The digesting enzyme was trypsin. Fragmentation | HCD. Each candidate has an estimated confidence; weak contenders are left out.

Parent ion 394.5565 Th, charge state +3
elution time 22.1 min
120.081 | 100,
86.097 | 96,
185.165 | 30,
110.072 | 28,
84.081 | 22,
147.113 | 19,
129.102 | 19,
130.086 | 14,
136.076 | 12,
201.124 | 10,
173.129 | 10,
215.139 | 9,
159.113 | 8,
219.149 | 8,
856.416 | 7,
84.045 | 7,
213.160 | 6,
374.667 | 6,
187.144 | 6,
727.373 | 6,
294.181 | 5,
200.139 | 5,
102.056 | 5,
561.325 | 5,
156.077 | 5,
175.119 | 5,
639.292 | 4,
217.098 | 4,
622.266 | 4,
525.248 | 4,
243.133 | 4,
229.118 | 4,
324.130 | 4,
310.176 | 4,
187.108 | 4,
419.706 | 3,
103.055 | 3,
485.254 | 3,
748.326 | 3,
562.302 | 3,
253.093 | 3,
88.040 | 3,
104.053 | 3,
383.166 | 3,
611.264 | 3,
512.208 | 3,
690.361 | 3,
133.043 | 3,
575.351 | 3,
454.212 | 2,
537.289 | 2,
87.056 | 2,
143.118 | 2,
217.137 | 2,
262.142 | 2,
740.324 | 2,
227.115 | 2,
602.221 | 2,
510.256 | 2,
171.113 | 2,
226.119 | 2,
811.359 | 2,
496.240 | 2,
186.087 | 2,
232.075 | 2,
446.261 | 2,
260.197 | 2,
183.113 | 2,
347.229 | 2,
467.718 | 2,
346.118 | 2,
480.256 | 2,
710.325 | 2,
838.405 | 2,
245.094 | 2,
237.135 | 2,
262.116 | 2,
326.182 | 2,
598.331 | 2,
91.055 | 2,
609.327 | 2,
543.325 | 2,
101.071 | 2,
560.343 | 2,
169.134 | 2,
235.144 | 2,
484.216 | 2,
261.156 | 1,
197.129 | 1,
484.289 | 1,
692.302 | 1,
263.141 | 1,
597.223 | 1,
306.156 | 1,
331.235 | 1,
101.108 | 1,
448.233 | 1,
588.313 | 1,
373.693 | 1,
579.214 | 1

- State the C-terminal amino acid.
  K (lysine).

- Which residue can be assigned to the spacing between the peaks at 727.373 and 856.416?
  A difference of 129.043 is observed; it matches glutamate (E), residue mass 129.043.

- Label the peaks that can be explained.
  147.113	y(1)
260.197	y(2)
347.229	y(3)
484.289	y(4)
598.331	y(5)
727.373	y(6)
856.416	y(7)
485.254	y(8)^2
213.160	b(2)
129.102	y(1)-H2O
130.086	y(1)-NH3
838.405	y(7)-H2O
419.706	y(7)-H2O^2
185.165	a(2)
84.045	immonium E-H2O
84.081	immonium K-NH3
86.097	immonium L/I
87.056	immonium N
101.108	immonium K
102.056	immonium E
110.072	immonium H

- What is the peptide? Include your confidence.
  LVLEENHSIK (very strong, 99%)

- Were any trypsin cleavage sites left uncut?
  No site was missed.

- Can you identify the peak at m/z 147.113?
  m/z 147.113 corresponds to y(1), i.e. the last residue (K), charge 1+.

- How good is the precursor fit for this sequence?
  Against the calculated m/z of 394.5557, the error is +2.1 ppm.

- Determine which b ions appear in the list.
  b2.